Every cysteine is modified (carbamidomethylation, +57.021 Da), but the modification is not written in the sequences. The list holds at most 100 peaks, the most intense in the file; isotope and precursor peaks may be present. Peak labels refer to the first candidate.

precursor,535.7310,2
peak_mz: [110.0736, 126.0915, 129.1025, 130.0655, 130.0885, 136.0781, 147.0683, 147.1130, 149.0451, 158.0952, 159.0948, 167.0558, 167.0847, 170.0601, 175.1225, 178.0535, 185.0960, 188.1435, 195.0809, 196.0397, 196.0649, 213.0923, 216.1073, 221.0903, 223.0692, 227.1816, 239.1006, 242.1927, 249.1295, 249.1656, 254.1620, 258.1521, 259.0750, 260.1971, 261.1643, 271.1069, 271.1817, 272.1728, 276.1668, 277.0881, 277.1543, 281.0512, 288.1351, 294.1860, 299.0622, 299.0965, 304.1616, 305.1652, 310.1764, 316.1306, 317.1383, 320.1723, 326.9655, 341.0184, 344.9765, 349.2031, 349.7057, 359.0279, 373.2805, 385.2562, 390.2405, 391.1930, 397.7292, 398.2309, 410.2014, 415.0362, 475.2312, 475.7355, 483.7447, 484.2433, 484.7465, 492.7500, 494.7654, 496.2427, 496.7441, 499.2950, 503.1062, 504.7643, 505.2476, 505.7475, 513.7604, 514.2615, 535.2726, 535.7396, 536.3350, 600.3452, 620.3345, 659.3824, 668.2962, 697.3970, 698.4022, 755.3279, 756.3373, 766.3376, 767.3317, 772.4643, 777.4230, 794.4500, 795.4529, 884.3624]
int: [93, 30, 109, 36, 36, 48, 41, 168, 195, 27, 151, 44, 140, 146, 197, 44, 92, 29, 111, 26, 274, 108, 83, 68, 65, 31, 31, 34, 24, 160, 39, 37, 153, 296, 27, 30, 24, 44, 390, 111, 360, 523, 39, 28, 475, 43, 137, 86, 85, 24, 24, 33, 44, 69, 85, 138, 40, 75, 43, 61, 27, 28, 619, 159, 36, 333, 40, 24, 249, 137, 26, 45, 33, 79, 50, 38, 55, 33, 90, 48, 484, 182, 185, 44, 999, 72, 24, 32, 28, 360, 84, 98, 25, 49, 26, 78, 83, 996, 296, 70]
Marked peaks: 136.0781 (Y immonium), 158.0952 (y1-NH3), 159.0948 (a1), 175.1225 (y1), 258.1521 (y2-H2O), 276.1668 (y2), 288.1351 (a2), 316.1306 (b2), 391.1930 (y3), 668.2962 (y5), 755.3279 (y6), 756.3373 (y6 iso1), 884.3624 (y7)
Plausible peptides:
1) WESNYN(+0.98)TR (prob. 75%)
Measured neutral mass: 1069.447 Da

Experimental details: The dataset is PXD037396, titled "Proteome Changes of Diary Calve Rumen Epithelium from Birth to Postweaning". organism=Bos taurus. Experimental condition: strain: Holstein; material: rumen epithelium. Protease: trypsin. Fragmentation by HCD; spectra measured on Q Exactive HF.